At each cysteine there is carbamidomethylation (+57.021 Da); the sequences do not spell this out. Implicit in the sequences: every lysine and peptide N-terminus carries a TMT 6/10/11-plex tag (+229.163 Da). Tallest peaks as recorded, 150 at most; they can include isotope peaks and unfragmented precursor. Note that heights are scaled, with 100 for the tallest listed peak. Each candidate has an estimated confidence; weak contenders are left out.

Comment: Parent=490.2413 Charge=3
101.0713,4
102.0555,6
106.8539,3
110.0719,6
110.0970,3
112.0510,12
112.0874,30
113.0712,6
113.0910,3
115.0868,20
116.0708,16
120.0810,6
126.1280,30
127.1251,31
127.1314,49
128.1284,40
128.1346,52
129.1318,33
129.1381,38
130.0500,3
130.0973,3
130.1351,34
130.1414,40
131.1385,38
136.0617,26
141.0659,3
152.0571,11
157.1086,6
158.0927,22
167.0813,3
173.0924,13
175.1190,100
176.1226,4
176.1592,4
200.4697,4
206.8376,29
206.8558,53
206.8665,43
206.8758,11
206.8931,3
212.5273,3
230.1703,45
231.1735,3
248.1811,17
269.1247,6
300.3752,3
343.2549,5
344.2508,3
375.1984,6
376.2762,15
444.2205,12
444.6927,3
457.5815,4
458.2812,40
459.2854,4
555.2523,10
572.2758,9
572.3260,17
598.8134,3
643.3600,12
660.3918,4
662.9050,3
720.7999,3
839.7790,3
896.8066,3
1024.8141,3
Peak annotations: no assignments
Ranked matches: no confident match
Observed mass: 1467.702 Da

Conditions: Sample source (organism): Homo sapiens. Sample details: strain: MCF-7; material: cells; mixed conditions: estrogen; estrogen plus rapamycin. The peptides were measured on Q Exactive.